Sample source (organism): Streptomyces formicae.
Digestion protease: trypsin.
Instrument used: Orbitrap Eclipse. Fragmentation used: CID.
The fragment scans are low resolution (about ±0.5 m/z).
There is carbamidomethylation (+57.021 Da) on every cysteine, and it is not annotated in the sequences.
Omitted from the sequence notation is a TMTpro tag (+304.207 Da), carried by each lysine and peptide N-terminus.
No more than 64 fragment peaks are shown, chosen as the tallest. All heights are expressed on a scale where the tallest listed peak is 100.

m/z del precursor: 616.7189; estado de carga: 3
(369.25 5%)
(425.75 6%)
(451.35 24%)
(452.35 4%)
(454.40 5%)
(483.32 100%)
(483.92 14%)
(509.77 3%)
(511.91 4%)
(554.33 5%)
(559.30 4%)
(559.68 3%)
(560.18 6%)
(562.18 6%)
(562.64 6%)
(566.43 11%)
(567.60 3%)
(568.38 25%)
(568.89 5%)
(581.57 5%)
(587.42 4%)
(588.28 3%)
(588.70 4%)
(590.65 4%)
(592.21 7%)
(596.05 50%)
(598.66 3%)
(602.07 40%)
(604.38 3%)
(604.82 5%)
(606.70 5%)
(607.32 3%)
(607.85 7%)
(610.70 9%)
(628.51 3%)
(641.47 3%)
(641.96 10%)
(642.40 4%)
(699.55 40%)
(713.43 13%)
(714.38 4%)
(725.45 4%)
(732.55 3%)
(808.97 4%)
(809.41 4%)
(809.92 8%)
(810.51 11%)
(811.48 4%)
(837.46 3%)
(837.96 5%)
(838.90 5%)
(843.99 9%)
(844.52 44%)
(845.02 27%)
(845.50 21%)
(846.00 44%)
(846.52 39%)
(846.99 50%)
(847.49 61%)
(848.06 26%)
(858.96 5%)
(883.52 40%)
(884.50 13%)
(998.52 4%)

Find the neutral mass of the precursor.
Evaluating 3 × (m/z − 1.00728) gives 1847.135 Da.

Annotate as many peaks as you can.
483.32: b3++
883.52: y5+
699.55: b7++
568.38: b5++
451.35: y1+
713.43: y3+
884.50: y5+ isotope
566.43: y2+
641.96: b6++
610.70: prec-H2O+++
511.91: b4++
998.52: y6+
714.38: y3+ isotope
452.35: y1+ isotope
567.60: y2+ isotope

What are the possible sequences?
KIDGLFDK (almost certain, 99%)

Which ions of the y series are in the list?
y1, y2, y3, y5 and y6.

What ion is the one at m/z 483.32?
Peak m/z 483.32 -> b3++: the first 3 residues (KID), charge 2+.

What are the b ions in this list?
b3, b4, b5, b6 and b7.